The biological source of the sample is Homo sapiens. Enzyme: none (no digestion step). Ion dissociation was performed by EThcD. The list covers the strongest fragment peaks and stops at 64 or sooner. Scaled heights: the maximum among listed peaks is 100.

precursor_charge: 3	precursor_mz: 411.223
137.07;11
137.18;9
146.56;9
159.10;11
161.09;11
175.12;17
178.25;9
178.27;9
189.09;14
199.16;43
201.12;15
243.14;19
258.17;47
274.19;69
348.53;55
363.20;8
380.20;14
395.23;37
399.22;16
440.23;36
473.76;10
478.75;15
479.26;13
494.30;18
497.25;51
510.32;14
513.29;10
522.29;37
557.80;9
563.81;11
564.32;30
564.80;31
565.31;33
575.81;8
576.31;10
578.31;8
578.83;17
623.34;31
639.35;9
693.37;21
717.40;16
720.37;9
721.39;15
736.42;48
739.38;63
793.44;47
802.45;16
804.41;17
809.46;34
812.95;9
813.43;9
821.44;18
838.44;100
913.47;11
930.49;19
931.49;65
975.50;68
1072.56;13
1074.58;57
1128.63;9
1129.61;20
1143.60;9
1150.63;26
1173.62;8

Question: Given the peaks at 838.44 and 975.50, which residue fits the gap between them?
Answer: The spacing comes out at 137.06. That corresponds to histidine (H), residue mass 137.06.

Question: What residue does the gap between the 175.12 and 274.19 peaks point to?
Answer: The interval measures 99.07 and matches valine (V), residue mass 99.07.

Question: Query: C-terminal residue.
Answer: Arginine, R.

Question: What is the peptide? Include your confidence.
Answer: STPHGLEVHVR 0.99

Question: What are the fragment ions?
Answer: 175.12 (y1 +R), 274.19 (y2 +V), 510.32 (y4 +VH), 639.35 (y5 +E), 809.46 (y7 +GL), 473.76 (y8++ +H), 522.29 (y9++ +P), 348.53 (y9+++), 159.10 (z1 +R), 258.17 (z2 +V), 395.23 (z3 +H), 494.30 (z4 +V), 623.34 (z5 +E), 736.42 (z6 +L), 793.44 (z7 +G), 930.49 (z8 +H), 564.80 (z10++ +TP), 189.09 (b2 +ST), 440.23 (c4), 497.25 (c5 +G), 739.38 (c7 +LE), 838.44 (c8 +V), 975.50 (c9 +H), 1074.58 (c10 +V), 513.29 (y9-H2O++), 563.81 (y10-H2O++), 1129.61 (z10+H), 161.09 (a2), 479.26 (internal-LEVH), 565.31 (z10++ 13C)